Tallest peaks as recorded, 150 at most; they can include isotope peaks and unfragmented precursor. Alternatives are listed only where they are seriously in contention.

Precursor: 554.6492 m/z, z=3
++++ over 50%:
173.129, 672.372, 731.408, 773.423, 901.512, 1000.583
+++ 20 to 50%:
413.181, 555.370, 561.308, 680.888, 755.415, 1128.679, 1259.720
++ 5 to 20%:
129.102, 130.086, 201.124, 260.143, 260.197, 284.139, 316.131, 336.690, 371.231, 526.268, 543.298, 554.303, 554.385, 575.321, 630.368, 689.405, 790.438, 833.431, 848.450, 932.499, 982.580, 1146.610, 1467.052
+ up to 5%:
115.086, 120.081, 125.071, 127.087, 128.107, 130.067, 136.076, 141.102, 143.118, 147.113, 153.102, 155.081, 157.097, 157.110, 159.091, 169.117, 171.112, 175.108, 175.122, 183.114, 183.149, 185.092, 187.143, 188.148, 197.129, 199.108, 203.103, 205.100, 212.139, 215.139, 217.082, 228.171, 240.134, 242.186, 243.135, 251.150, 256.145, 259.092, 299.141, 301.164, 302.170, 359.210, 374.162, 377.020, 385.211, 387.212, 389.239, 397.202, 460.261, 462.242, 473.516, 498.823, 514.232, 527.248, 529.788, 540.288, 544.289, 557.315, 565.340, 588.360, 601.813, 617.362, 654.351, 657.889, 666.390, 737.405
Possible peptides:
- SLTTMKVKTPWELK (prob. 0.99)
Chemical formula: C76H128N18O21S | Theoretical neutral mass: 1660.9222 Da | Precursor mass error: +2.1 ppm | Residues the ladder does not order: S1-L2
Annotated peaks: y(1)-H2O = 129.102, y(1)-NH3 = 130.086, y(1) = 147.113, imm W = 159.091, internal-TP-CO = 171.112, a(2) = 173.129, internal-TT-CO = 175.108, b(2)-H2O = 183.114, internal-TT-H2O = 185.092, internal-LT-CO = 187.143, internal-LT-H2O = 197.129, internal-TP = 199.108, b(2) = 201.124, internal-TT = 203.103, internal-LT = 215.139, internal-KV = 228.171, y(2)-H2O = 242.186, internal-EL = 243.135, internal-PW-CO = 256.145, internal-MK = 260.143, y(2) = 260.197, internal-PW = 284.139, b(3) = 302.170, internal-WE = 316.131, y(5)²⁺ = 336.690, internal-MKV = 359.210, y(3)-H2O = 371.231, b(4)-H2O = 385.211, y(6)²⁺ = 387.212, y(3) = 389.239, internal-PWE = 413.181, internal-TMKV = 460.261, internal-TTMK = 462.242, internal-TPWE = 514.232, internal-PWEL = 526.268, y(4)-H2O = 557.315, y(4) = 575.321, y(10)²⁺ = 630.368, y(5) = 672.372, y(11)²⁺ = 680.888, y(12)²⁺ = 731.408, y(6)-H2O = 755.415, y(6) = 773.423, y(7) = 901.512, y(8)-H2O = 982.580, y(8) = 1000.583, y(9) = 1128.679, y(10) = 1259.720

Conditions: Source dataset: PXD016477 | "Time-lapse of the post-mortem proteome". Taxon: Mus musculus. Experimental condition: strain: CBB6F1; material: mandible (dentary); genotype: wild type; treatment: post-mortem at 21 °C; time: 24 h post-mortem. The digest was prepared with trypsin. Acquisition was done on Q Exactive.